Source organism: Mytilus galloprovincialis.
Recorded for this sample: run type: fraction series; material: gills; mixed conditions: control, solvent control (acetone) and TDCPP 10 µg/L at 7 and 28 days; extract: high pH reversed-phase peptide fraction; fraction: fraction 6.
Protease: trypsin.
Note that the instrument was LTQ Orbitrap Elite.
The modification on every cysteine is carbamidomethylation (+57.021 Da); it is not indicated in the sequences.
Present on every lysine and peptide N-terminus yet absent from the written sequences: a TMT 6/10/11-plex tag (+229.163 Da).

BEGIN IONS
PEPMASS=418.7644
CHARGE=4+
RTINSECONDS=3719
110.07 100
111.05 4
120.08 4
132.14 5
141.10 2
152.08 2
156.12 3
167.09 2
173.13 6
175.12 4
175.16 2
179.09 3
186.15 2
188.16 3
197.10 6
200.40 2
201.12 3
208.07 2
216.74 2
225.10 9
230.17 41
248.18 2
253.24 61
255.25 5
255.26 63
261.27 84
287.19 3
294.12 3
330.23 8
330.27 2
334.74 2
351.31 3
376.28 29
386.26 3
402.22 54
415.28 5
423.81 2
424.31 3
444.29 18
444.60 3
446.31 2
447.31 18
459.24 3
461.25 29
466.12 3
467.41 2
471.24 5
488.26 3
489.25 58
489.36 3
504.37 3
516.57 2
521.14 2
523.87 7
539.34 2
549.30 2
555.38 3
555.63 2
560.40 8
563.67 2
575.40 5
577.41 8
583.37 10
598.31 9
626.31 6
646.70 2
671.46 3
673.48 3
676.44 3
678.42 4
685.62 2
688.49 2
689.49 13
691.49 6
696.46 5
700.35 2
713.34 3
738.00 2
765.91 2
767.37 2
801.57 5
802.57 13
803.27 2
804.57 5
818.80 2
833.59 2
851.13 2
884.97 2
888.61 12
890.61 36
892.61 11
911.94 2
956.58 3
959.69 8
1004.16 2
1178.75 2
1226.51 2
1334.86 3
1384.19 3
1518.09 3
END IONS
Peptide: GDSHSLLKK
Match probability: 98%
Modifications: only the fixed ones; Elemental formula: C66[13C]12H133N16[15N]3O20; Precursor mass error: -0.2 ppm; Bond coverage: 7 of 8; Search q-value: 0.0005; Source protein: Creatine kinase (MGAL_10B074657, A0A8B6CKS3); Residues: 14-22; Observed mass: 1671.028 Da
Peaks accounted for: 110.07 Imm-H, 230.17 tag ion, 287.19 b(1), 376.28 y(1), 402.22 b(2), 423.81 y(3)^2+, 461.25 a(3), 471.24 b(3)-H2O, 489.25 b(3), 523.87 y(5)^2+, 598.31 a(4), 626.31 b(4), 671.46 internal SLLK, 713.34 b(5), 959.69 y(4)